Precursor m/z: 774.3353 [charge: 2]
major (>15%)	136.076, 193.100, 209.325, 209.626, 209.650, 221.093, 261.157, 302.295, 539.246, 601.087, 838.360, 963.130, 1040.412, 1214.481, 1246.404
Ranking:
1. YGLSSSDGGGQYDNK (high)
Precursor error: +1.6 ppm | Share of listed intensity explained: 52% | Neutral mass: 1546.656 Da | Order not shown by the fragments: Y1-G2, S6-D7, G8-Q11, Y12-D13, N14-K15
Explained peaks: 136.076 (imm(Y)) | 193.100 (a2) | 221.093 (b2) | 261.157 (y2) | 539.246 (y4) | 838.360 (y8) | 1040.412 (y10) | 1214.481 (y12)

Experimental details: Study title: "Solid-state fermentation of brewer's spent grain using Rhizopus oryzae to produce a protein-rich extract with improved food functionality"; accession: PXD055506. The study's record names Hordeum vulgare and Rhizopus arrhizus. Brewer's spent grain, a brewing side stream, was fermented in solid state with the edible fungus Rhizopus oryzae to make a protein-rich extract for food use. Proteomics characterised the protein composition of raw and fermented spent grain and of protein extracts made from fermented and non-fermented grain, including different fermentation times. Proteolysis: trypsin. Acquisition: HCD on Q Exactive HF.